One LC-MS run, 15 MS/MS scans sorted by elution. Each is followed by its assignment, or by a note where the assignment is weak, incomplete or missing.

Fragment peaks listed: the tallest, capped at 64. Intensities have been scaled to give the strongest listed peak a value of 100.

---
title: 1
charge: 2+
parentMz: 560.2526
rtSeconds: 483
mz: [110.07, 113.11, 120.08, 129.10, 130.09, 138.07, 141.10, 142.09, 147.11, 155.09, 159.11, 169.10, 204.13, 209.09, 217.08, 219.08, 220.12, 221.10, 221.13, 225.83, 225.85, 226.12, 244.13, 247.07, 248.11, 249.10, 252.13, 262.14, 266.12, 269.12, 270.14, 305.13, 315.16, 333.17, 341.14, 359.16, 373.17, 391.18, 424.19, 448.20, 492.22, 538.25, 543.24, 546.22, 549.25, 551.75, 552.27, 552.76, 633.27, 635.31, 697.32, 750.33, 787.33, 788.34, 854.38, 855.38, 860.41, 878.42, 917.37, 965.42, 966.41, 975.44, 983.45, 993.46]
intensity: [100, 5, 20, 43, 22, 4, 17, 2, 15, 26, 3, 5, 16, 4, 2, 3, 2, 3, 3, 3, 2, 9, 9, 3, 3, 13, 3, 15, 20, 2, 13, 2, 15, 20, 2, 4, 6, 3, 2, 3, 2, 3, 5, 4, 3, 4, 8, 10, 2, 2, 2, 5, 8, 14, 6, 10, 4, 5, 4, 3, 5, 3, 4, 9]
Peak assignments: [(147.11, "y1"), (333.17, "y2"), (448.20, "y3"), (549.25, "y4"), (854.38, "y7"), (266.12, "b2"), (424.19, "b4"), (787.33, "b7"), (129.10, "y1-H2O"), (130.09, "y1-NH3"), (315.16, "y2-H2O"), (965.42, "y8-NH3"), (248.11, "b2-H2O"), (249.10, "b2-NH3"), (305.13, "b3-H2O"), (217.08, "int. TD"), (110.07, "imm H"), (120.08, "imm F")]
Proposed peptides: {"HQGTFTDE[Carbamidomethyl]K": "75%"}
Precursor neutral mass: 1118.491 Da

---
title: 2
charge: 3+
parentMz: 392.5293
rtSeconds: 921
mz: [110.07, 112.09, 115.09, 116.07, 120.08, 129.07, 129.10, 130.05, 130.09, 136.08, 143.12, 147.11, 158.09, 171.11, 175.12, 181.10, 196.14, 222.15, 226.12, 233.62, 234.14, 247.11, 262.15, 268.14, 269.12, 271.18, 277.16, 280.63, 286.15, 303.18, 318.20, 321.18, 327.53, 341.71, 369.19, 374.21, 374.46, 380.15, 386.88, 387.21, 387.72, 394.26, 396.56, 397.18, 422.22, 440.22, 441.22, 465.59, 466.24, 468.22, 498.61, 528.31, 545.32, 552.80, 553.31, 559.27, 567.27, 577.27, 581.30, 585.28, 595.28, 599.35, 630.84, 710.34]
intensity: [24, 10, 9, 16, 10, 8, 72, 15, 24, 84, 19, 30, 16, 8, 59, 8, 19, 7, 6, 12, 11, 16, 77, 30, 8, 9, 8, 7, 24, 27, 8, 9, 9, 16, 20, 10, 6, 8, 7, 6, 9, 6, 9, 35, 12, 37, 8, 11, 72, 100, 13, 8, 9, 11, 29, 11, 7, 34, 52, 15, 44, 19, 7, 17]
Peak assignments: [(175.12, "y1"), (303.18, "y2"), (466.24, "y3"), (233.62, "y3^2"), (595.28, "y4"), (268.14, "b2"), (397.18, "b3"), (468.22, "b4"), (581.30, "b5"), (710.34, "b6"), (158.09, "y1-NH3"), (286.15, "y2-NH3"), (577.27, "y4-H2O"), (380.15, "b3-NH3"), (369.19, "a3"), (440.22, "a4"), (553.31, "a5"), (112.09, "imm R-NH3"), (136.08, "imm Y")]
Proposed peptides: {"E[Dehydrated]REALEYQR": "45%", "ERE[Dehydrated]ALEYQR": "45%"}
Too few site-determining ions to place the modification firmly.
Precursor neutral mass: 1174.566 Da

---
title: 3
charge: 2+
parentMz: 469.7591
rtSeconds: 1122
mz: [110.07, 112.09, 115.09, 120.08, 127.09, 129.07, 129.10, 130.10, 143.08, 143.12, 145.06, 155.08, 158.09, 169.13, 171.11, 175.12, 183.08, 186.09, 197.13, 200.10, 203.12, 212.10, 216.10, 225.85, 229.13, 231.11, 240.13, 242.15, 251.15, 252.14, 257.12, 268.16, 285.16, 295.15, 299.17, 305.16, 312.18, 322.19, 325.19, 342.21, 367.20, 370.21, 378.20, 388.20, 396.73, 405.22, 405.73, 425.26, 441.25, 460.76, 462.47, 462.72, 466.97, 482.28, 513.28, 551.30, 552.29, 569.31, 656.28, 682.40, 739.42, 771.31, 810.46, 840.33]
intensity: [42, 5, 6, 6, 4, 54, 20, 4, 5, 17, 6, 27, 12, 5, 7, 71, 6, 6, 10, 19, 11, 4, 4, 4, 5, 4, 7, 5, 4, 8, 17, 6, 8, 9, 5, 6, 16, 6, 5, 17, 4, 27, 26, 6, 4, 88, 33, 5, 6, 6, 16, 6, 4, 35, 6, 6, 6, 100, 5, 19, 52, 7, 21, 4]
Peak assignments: [(175.12, "y1"), (312.18, "y2"), (425.26, "y3"), (482.28, "y4"), (569.31, "y5"), (285.16, "y5^2"), (682.40, "y6"), (739.42, "y7"), (810.46, "y8"), (405.73, "y8^2"), (441.25, "y9^2"), (129.07, "b2"), (200.10, "b3"), (257.12, "b4"), (158.09, "y1-NH3"), (295.15, "y2-NH3"), (551.30, "y5-H2O"), (552.29, "y5-NH3"), (396.73, "y8-H2O^2"), (229.13, "a4"), (460.76, "precursor-H2O^2"), (115.09, "int. AA-CO"), (143.08, "int. AA"), (143.12, "int. GL-CO"), (145.06, "int. SG"), (171.11, "int. GL"), (242.15, "int. AGL"), (251.15, "int. LH"), (110.07, "imm H"), (112.09, "imm R-NH3")]
Proposed peptides: {"GAAGLSGLHR": "99%"}
Precursor neutral mass: 937.504 Da

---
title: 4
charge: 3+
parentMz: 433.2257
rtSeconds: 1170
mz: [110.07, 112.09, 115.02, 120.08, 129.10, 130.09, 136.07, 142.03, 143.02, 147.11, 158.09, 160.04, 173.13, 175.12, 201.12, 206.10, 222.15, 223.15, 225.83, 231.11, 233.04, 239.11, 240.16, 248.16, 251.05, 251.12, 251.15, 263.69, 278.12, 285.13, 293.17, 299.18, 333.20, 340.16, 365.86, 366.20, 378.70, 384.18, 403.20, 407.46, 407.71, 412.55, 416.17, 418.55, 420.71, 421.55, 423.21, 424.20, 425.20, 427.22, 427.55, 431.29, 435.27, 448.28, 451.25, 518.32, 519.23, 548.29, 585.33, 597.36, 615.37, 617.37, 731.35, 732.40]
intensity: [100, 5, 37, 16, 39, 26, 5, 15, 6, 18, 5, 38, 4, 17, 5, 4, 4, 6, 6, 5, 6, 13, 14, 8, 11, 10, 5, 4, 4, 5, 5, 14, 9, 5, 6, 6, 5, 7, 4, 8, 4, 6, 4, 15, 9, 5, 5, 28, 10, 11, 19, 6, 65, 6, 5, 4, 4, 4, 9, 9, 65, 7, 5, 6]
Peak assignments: no ion series assigned
Proposed peptides: not identified
Precursor neutral mass: 1296.655 Da

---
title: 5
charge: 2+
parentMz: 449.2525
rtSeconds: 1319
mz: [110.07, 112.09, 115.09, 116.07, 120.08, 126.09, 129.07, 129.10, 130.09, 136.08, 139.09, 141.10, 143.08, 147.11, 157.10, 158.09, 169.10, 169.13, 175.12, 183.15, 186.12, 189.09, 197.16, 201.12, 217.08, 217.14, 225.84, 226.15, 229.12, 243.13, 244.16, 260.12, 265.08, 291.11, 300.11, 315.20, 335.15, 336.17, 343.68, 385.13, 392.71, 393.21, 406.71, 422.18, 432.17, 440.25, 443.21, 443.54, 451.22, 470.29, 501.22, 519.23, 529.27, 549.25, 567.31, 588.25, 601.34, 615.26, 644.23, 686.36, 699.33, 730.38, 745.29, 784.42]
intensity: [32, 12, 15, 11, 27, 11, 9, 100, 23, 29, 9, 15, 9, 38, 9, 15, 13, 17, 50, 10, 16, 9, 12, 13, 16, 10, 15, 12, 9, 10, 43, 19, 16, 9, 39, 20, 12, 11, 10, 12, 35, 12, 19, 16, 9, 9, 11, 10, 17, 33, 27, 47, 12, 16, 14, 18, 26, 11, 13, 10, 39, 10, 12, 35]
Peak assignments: [(147.11, "y1"), (244.16, "y2"), (315.20, "y3"), (336.17, "y7^2"), (784.42, "y8"), (392.71, "y8^2"), (129.10, "y1-H2O"), (130.09, "y1-NH3"), (226.15, "y2-H2O"), (440.25, "precursor-H2O^2")]
Proposed peptides: {"ILTGTD[Dehydrated]APK": "35%", "ILT[Dehydrated]GTDAPK": "25%", "ILTGT[Dehydrated]DAPK": "25%"}
Too few site-determining ions to place the modification firmly.
Precursor neutral mass: 896.490 Da

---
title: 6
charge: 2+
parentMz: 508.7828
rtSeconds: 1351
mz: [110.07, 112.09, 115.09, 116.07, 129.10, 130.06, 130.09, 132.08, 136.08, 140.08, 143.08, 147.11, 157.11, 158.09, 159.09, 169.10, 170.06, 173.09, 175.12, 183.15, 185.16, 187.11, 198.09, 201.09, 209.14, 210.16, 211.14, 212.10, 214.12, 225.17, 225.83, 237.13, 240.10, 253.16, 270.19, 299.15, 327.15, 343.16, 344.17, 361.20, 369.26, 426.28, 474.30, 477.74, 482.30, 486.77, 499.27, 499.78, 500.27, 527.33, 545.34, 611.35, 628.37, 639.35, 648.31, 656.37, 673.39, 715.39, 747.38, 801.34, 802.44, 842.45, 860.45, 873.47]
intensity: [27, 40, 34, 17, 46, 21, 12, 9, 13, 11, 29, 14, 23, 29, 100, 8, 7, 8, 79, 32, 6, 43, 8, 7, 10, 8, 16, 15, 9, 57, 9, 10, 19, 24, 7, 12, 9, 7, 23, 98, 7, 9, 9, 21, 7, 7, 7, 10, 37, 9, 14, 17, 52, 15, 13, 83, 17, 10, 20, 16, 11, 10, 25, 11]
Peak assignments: [(175.12, "y1"), (361.20, "y2"), (648.31, "y5"), (747.38, "y6"), (860.45, "y7"), (270.19, "b2"), (369.26, "b3"), (426.28, "b4"), (527.33, "b5"), (656.37, "b6"), (842.45, "b7"), (157.11, "y1-H2O"), (158.09, "y1-NH3"), (344.17, "y2-NH3"), (253.16, "b2-NH3"), (639.35, "b6-NH3"), (628.37, "a6"), (499.78, "precursor-H2O^2"), (500.27, "precursor-NH3^2"), (112.09, "imm R-NH3"), (159.09, "imm W")]
Proposed peptides: {"RLVGTEWR": "99%"}
Precursor neutral mass: 1015.551 Da

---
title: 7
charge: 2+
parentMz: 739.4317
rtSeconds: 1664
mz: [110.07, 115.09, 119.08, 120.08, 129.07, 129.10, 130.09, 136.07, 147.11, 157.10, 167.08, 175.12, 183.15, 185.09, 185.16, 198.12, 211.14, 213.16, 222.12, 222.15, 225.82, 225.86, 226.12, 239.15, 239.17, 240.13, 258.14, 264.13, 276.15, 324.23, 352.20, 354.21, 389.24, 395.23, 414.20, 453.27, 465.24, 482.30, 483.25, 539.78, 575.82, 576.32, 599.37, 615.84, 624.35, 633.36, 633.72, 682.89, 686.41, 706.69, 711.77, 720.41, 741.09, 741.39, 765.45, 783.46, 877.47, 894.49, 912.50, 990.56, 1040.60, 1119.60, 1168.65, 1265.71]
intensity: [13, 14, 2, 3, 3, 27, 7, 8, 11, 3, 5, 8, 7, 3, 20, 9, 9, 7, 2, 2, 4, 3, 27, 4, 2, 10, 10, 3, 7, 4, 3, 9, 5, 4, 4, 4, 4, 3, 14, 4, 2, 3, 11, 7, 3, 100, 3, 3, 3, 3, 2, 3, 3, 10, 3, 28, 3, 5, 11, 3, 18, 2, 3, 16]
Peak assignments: [(147.11, "y1"), (276.15, "y2"), (389.24, "y3"), (599.37, "y5"), (686.41, "y6"), (783.46, "y7"), (912.50, "y8"), (1040.60, "y9"), (1168.65, "y10"), (1265.71, "y11"), (633.36, "y11^2"), (682.89, "y12^2"), (213.16, "b2"), (129.10, "y1-H2O"), (130.09, "y1-NH3"), (258.14, "y2-H2O"), (765.45, "y7-H2O"), (894.49, "y8-H2O"), (575.82, "y10-H2O^2"), (576.32, "y10-NH3^2"), (624.35, "y11-H2O^2"), (185.16, "a2"), (157.10, "int. PS-CO"), (167.08, "int. PS-H2O"), (183.15, "int. PL-CO"), (185.09, "int. PS"), (198.12, "int. PQ-CO"), (211.14, "int. PL"), (226.12, "int. PQ"), (324.23, "int. PLL"), (354.21, "int. PQK"), (395.23, "int. PSPL"), (453.27, "int. PLLE"), (483.25, "int. PQKE")]
Proposed peptides: {"IVPQKEPSPLLEK": "99%"}
Precursor neutral mass: 1476.849 Da

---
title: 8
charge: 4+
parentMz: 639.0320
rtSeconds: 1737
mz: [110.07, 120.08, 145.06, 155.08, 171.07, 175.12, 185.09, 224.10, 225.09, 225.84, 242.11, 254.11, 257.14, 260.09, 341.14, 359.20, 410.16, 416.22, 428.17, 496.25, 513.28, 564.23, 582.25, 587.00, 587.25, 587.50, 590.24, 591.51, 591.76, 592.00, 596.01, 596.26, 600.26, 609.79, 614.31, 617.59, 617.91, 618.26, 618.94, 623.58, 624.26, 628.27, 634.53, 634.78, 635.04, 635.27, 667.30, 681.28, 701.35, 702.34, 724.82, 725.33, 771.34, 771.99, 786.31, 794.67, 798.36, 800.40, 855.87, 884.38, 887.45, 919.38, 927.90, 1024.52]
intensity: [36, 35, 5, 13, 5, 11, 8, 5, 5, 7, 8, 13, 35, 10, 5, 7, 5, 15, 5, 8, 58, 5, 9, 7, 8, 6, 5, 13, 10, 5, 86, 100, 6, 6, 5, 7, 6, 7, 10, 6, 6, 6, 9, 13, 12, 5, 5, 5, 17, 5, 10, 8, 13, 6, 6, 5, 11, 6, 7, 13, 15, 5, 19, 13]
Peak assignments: [(175.12, "y1"), (359.20, "y3"), (416.22, "y4"), (513.28, "y5"), (257.14, "y5^2"), (701.35, "y7"), (887.45, "y9"), (1024.52, "y10"), (724.82, "y14^2"), (798.36, "y15^2"), (855.87, "y16^2"), (884.38, "y17^2"), (927.90, "y18^2"), (618.94, "y18^3"), (771.34, "y23^3"), (155.08, "b2"), (242.11, "b3"), (600.26, "b7"), (618.26, "b19^3"), (496.25, "y5-NH3"), (919.38, "y18-NH3^2"), (224.10, "b3-H2O"), (582.25, "b7-H2O"), (634.53, "precursor-H2O^4"), (634.78, "precursor-NH3^4"), (145.06, "int. SG"), (171.07, "int. T[Dehydrated]S"), (185.09, "int. SP"), (260.09, "int. SGD"), (110.07, "imm H"), (120.08, "imm F"), (635.04, "precursor-NH3^4 isotope")]
Proposed peptides: {"AT[Dehydrated]SPSSSVSGDFDDGHHSVSTPGPSR": "55%", "ATS[Dehydrated]PSSSVSGDFDDGHHSVSTPGPSR": "15%", "ATSPS[Dehydrated]SSVSGDFDDGHHSVSTPGPSR": "5%", "ATSPSS[Dehydrated]SVSGDFDDGHHSVSTPGPSR": "5%"}
Too few site-determining ions to place the modification firmly.
Precursor neutral mass: 2552.099 Da

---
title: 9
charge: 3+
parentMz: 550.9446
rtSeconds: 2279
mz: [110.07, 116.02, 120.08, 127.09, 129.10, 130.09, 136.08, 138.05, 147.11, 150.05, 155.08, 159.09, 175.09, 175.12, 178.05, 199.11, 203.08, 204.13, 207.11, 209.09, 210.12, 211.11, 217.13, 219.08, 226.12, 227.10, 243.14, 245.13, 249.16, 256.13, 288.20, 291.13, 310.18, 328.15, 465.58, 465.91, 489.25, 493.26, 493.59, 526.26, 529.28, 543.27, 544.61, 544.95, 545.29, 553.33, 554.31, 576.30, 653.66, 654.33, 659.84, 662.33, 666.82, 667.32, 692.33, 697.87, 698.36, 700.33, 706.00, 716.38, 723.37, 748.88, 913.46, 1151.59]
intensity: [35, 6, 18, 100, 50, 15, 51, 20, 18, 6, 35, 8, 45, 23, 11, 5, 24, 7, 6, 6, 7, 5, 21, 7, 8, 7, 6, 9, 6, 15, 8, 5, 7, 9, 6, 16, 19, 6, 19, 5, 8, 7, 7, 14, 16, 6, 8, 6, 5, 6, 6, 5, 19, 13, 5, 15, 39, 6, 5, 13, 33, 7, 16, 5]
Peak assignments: [(175.12, "y1"), (288.20, "y2"), (554.31, "y4"), (1151.59, "y9"), (576.30, "y9^2"), (698.36, "y11^2"), (465.91, "y11^3"), (748.88, "y12^2"), (155.08, "b2"), (256.13, "b3"), (127.09, "a2"), (544.95, "precursor-H2O^3"), (110.07, "imm H"), (120.08, "imm F"), (545.29, "precursor-H2O^3 isotope")]
Proposed peptides: {"GPTPFNQNQLHQ[Deamidated]LR": "20%", "GPTPFN[Deamidated]QNQLHQLR": "10%", "GPTPFNQN[Deamidated]QLHQLR": "10%"}
Too few site-determining ions to place the modification firmly.
Precursor neutral mass: 1649.812 Da

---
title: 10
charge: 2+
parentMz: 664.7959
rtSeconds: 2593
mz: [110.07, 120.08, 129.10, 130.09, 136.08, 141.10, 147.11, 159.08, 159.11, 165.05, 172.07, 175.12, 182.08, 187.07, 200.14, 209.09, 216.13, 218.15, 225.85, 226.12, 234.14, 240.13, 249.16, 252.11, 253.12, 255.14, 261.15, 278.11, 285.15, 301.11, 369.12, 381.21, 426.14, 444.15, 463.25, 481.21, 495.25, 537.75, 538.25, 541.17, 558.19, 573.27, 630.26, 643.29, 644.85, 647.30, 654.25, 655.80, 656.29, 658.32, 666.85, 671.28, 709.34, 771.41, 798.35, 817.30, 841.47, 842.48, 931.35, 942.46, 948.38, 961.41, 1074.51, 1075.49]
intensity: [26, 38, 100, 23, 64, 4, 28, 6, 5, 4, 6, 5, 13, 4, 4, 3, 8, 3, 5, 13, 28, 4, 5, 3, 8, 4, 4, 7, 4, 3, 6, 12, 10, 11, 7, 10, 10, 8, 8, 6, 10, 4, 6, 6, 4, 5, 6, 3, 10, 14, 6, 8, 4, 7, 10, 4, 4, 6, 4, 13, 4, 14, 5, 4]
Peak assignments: [(147.11, "y1"), (234.14, "y2"), (381.21, "y3"), (495.25, "y4"), (658.32, "y5"), (942.46, "y8"), (444.15, "b4"), (558.19, "b5"), (671.28, "b6"), (948.38, "b8"), (129.10, "y1-H2O"), (130.09, "y1-NH3"), (216.13, "y2-H2O"), (369.12, "b3-H2O"), (426.14, "b4-H2O"), (541.17, "b5-NH3"), (654.25, "b6-NH3"), (931.35, "b8-NH3"), (643.29, "a6"), (656.29, "precursor-NH3^2"), (172.07, "int. GN"), (278.11, "int. YN"), (285.15, "int. GNL"), (120.08, "imm F"), (136.08, "imm Y")]
Proposed peptides: {"C[Pyro-carbamidomethyl]DKGNLYNFSK": "70%"}
Precursor neutral mass: 1327.577 Da

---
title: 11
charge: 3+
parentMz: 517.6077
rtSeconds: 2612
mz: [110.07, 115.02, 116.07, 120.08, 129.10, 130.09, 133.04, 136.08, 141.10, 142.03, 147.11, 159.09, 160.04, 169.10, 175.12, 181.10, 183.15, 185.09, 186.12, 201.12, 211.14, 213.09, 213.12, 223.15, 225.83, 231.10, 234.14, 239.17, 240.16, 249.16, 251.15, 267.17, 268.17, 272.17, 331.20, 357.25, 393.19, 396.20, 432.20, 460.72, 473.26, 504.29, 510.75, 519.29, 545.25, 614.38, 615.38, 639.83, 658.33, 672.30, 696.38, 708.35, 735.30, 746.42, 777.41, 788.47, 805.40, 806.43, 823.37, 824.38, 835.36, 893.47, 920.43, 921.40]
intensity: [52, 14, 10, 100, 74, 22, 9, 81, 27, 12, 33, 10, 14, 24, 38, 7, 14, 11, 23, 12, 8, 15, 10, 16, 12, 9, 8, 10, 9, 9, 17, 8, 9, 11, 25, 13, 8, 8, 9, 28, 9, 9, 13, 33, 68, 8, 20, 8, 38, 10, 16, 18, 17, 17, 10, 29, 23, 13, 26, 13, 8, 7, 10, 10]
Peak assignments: [(147.11, "y1"), (234.14, "y2"), (331.20, "y3"), (615.38, "y5"), (746.42, "y6"), (545.25, "b4"), (658.33, "b5"), (805.40, "b6"), (129.10, "y1-H2O"), (130.09, "y1-NH3"), (777.41, "a6"), (120.08, "imm F"), (133.04, "imm C(cam)")]
Proposed peptides: {"RLC[Carbamidomethyl]DLFMVK[Carbamidomethyl]PSK": "70%"}
Precursor neutral mass: 1549.801 Da

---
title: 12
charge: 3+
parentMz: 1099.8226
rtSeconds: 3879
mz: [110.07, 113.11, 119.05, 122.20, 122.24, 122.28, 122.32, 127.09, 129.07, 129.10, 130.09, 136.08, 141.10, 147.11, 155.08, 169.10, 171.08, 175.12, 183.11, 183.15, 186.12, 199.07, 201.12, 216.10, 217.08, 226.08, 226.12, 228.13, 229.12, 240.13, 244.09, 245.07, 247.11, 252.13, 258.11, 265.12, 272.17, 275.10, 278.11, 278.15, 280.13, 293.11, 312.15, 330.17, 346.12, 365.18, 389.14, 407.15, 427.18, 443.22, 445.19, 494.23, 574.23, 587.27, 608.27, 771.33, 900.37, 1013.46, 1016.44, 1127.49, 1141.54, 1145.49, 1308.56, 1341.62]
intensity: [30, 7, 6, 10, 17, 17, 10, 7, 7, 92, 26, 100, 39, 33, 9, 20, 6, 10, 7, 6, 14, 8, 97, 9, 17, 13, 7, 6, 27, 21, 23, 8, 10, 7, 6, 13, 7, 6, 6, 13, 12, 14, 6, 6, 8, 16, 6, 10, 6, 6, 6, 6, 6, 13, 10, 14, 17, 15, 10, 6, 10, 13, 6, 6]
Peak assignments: [(147.11, "y1"), (278.15, "y2"), (365.18, "y3"), (494.23, "y4"), (608.27, "y5"), (771.33, "y6"), (900.37, "y7"), (1013.46, "y8"), (1141.54, "y9"), (1341.62, "y11"), (229.12, "b2"), (330.17, "b3"), (445.19, "b4"), (574.23, "b5"), (1016.44, "b8"), (1145.49, "b9"), (1308.56, "b10"), (129.10, "y1-H2O"), (130.09, "y1-NH3"), (312.15, "b3-H2O"), (427.18, "b4-H2O"), (1127.49, "b9-H2O"), (201.12, "a2"), (199.07, "int. TD-H2O"), (216.10, "int. NE-CO"), (217.08, "int. TD"), (226.08, "int. NE-H2O"), (228.13, "int. LN"), (244.09, "int. NE"), (258.11, "int. QE"), (265.12, "int. EY-CO"), (275.10, "int. EY-H2O"), (278.11, "int. YN"), (293.11, "int. EY"), (346.12, "int. TDE"), (389.14, "int. NEY-H2O"), (407.15, "int. NEY"), (443.22, "int. EK[Carbamidomethyl]Q"), (136.08, "imm Y")]
Proposed peptides: {"DLTDEEK[Carbamidomethyl]QEYLNEYEAEKIEYNESMK": "50%", "DLTDEE[Carbamidomethyl]KQEYLNEYEAEKIEYNESMK": "15%"}
Too few site-determining ions to place the modification firmly.
Precursor neutral mass: 3296.446 Da

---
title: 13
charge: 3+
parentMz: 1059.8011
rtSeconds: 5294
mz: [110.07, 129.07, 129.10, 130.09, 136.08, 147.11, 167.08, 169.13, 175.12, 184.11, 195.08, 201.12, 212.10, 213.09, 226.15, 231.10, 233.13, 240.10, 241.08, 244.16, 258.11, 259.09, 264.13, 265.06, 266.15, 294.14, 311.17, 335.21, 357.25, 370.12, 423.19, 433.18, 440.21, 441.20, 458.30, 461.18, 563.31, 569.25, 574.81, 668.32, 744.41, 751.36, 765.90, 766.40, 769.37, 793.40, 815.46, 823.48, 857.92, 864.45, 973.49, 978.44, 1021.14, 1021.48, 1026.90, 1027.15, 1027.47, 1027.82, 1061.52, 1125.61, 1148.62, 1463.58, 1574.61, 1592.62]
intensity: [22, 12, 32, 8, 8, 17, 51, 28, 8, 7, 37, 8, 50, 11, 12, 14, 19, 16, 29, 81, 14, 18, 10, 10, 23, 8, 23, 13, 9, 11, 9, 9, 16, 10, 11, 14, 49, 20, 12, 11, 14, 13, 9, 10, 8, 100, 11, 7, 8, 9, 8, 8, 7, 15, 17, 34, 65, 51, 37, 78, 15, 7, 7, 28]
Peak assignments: [(147.11, "y1"), (244.16, "y2"), (357.25, "y3"), (458.30, "y4"), (815.46, "y7"), (1125.61, "y10"), (563.31, "y10^2"), (793.40, "y14^2"), (857.92, "y15^2"), (259.09, "b2"), (1463.58, "b12"), (1592.62, "b13"), (1026.90, "b17^2"), (129.10, "y1-H2O"), (130.09, "y1-NH3"), (226.15, "y2-H2O"), (744.41, "y14-H3PO4^2"), (241.08, "b2-H2O"), (370.12, "b3-H2O"), (1574.61, "b13-H2O"), (231.10, "a2"), (1027.15, "precursor-H3PO4^3"), (184.11, "int. PN-CO"), (201.12, "int. VT"), (212.10, "int. PN"), (240.10, "int. EQ-H2O"), (258.11, "int. EQ"), (265.06, "int. PS[Phospho]"), (311.17, "int. VPN"), (440.21, "int. PNVE"), (461.18, "int. PS[Phospho]PV"), (569.25, "int. PNVEE"), (668.32, "int. PNVEEV")]
Proposed peptides: {"EEEQEDLTKDMDEPS[Phospho]PVPNVEEVTLPK": "85%"}
Precursor neutral mass: 3176.381 Da

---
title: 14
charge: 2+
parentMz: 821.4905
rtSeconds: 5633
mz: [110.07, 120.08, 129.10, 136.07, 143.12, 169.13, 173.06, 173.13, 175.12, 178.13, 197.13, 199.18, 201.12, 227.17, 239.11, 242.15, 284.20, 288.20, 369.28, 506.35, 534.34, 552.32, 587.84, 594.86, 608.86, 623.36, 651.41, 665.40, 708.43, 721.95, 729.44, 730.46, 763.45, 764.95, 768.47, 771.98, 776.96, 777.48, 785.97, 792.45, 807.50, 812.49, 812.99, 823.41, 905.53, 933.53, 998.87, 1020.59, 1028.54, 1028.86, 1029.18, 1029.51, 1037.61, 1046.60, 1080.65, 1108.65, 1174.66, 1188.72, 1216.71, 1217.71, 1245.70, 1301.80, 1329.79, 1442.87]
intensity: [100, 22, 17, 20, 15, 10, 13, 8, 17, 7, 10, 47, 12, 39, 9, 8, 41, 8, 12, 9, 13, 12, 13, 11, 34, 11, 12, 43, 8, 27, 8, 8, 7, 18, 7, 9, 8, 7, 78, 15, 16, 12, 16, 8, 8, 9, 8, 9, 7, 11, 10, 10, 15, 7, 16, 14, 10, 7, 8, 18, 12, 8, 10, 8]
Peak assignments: no ion series assigned
Proposed peptides: no reliable match
Precursor neutral mass: 1640.966 Da

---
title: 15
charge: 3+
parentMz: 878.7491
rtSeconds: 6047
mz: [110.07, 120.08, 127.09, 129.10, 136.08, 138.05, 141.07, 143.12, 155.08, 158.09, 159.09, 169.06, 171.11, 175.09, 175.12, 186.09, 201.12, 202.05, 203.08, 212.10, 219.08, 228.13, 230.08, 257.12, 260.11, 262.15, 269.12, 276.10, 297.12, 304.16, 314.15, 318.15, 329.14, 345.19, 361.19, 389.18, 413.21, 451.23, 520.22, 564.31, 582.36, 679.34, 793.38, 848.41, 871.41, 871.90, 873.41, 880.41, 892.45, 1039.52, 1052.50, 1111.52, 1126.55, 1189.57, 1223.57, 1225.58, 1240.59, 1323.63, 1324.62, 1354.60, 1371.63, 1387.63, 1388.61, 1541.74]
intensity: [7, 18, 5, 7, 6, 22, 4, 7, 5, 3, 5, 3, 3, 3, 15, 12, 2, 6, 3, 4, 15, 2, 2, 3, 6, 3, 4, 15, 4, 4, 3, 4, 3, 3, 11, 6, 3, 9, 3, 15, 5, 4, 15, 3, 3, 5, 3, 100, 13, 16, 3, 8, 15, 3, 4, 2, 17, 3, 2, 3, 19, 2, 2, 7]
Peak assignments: [(848.41, "y6"), (1052.50, "y8"), (1111.52, "y19^2"), (1189.57, "y21^2"), (793.38, "y21^3"), (186.09, "b2"), (257.12, "b3"), (314.15, "b4"), (413.21, "b5"), (129.10, "y1-H2O"), (169.06, "b2-NH3"), (297.12, "b4-NH3"), (158.09, "a2"), (120.08, "imm F"), (159.09, "imm W")]
Proposed peptides: {"ANAGVFDDTLGSFSTVFGEEWKEK": "85%"}
Precursor neutral mass: 2633.225 Da

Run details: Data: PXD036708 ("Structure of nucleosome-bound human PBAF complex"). Sample organism: Homo sapiens. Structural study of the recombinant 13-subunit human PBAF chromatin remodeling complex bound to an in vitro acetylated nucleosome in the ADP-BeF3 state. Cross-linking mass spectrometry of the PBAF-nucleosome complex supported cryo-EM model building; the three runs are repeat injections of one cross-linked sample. PBAF (expressed in Expi293F cells) mixed 1:1 with acetylated nucleosome plus ADP-BeF3, cross-linked with DSS, acetone precipitated, reduced, alkylated, trypsin digested, C18 desalted; EASY-nLC, Q Exactive DDA, pLink2 analysis. Digested with trypsin. These are HCD spectra acquired on Q Exactive.